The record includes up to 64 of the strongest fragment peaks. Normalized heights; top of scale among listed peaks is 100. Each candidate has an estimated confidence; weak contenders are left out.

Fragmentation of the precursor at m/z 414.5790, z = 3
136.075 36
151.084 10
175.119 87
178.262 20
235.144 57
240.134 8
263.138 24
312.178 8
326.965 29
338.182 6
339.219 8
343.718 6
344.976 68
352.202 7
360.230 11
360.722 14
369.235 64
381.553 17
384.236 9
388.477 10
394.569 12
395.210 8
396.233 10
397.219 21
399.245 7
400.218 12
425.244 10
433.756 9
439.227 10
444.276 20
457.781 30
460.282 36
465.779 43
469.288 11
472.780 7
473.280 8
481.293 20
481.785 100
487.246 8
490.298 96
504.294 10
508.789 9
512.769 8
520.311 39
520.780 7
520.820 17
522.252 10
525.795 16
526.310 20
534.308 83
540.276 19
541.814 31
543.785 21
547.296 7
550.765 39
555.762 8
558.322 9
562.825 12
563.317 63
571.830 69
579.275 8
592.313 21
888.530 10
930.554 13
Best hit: VYIERLRHR [0.99]
Chemical formula: C55H92N20O13; Calculated mass: 1240.7153 Da; Precursor error: -0.1 ppm; Intensity explained: 55%; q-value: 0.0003; From protein: Protein CNPPD1 (CNPPD1, Q9BV87); Taxon: Homo sapiens; Precursor neutral mass: 1240.715 Da; Residues whose order the peaks leave open: R5-R7
Assigned peaks:
481.79 → y7-NH3²⁺
490.30 → y7²⁺
175.12 → y1
534.31 → b8²⁺
571.83 → y8²⁺
369.24 → y5²⁺
563.32 → y8-NH3²⁺
235.14 → a2
465.78 → b7²⁺
136.08 → imm(Y)
263.14 → b2
481.29 → y7-H2O²⁺
381.55 → y8³⁺
525.80 → b8-NH3²⁺
360.72 → y5-NH3²⁺
930.55 → b7
562.83 → y8-H2O²⁺
425.24 → y6-NH3²⁺
433.76 → y6²⁺
312.18 → y2

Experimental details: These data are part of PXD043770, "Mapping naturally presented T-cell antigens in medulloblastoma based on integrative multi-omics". Origin (species): Homo sapiens. Experimental condition: material: brain tumor tissue; clinical group: medulloblastoma; extract: HLA class I immunoprecipitation (W6/32). Take into account that no protease digestion was applied to these peptides. Spectra were acquired by CID fragmentation; the instrument was Orbitrap Fusion Lumos.